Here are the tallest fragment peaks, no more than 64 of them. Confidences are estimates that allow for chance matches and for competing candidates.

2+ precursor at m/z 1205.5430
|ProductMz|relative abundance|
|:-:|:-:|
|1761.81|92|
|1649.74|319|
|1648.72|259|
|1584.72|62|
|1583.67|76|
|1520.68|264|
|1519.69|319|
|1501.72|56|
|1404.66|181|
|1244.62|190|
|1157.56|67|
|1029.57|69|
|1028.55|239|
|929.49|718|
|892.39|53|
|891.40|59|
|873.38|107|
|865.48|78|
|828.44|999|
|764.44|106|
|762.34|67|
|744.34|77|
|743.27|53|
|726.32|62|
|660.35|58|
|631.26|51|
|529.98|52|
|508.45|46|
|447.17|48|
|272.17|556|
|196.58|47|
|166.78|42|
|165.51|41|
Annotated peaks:
y2	272.17
y5	660.35
y7	828.44
y8	929.49
y9	1028.55
y11	1244.62
y12	1404.66
y13	1519.69
y14	1648.72
y15	1761.81
b8	891.40
y7-CH4SO	764.44
y14-CH4SO	1584.72
b6-H2O	631.26
b7-H2O	744.34
b8-H2O	873.38
int(TSEE)	447.17
Peptide: TTSEETLEDC(cam)SEVTPAM(ox)QIPR
ID confidence: 99%
Mods: carbamidomethylation on C10 and oxidation on M17 | Chemical formula: C97H160N26O41S2 | Precursor error: +1.6 ppm | Taxon: Homo sapiens | Observed mass: 2409.071 Da

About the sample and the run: This one is from Homo sapiens. His10-SUMO-2 conjugates purified in one step under denaturing conditions, digested, and analysed by label-free LC-MS/MS on a Q Exactive. Recorded for this sample: strain: U2OS; treatment: untreated; time: 0 h; extract: His10-SUMO-2 conjugate purification (denaturing). Proteolysis was carried out with trypsin. Fragmentation = HCD.